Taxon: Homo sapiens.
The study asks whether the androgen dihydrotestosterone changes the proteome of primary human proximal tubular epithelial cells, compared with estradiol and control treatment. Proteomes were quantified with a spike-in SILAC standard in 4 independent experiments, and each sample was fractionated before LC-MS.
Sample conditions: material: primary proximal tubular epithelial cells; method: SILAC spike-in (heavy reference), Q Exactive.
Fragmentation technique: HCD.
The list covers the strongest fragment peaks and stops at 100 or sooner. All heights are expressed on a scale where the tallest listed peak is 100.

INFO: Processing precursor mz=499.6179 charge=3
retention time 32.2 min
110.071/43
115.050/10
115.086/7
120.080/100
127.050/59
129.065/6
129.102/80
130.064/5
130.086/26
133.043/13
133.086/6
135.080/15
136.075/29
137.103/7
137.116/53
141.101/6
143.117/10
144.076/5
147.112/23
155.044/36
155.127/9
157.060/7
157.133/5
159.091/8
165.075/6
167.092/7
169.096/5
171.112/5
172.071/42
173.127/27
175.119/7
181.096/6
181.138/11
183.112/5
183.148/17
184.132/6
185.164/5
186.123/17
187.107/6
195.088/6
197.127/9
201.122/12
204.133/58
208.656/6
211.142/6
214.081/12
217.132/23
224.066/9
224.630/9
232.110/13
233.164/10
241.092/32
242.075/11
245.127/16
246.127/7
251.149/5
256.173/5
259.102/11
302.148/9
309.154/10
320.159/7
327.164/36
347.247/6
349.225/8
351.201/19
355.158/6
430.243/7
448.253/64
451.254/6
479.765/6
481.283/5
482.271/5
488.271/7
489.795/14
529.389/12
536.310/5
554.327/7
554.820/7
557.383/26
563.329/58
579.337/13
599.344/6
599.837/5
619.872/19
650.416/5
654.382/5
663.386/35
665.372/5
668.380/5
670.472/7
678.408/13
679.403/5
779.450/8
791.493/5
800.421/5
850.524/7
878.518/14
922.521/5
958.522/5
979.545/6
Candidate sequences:
1. GNSLFFRKVPFGK	high, 99%
Mods: none | Error: +1.3 ppm | Bonds covered: 8 of 12 | Taxon: Homo sapiens
Peaks accounted for: 147.11 is y1 +K | 204.13 is y2 +G | 351.20 is y3 +F | 448.25 is y4 +P | 224.63 is y4²⁺ | 489.80 is y8²⁺ | 563.33 is y9²⁺ +F | 619.87 is y10²⁺ +L | 663.39 is y11²⁺ +S | 172.07 is b2 +GN | 259.10 is b3 +S | 129.10 is y1-H2O | 130.09 is y1-NH3 | 186.12 is y2-H2O | 187.11 is y2-NH3 | 430.24 is y4-H2O | 481.28 is y8-NH3²⁺ | 554.82 is y9-NH3²⁺ | 654.38 is y11-H2O²⁺ | 155.04 is b2-NH3 | 241.09 is b3-H2O | 242.08 is b3-NH3 | 355.16 is b4-NH3 | 144.08 is a2 | 302.15 is internal PFG | 579.34 is internal FFRK | 120.08 is imm(F)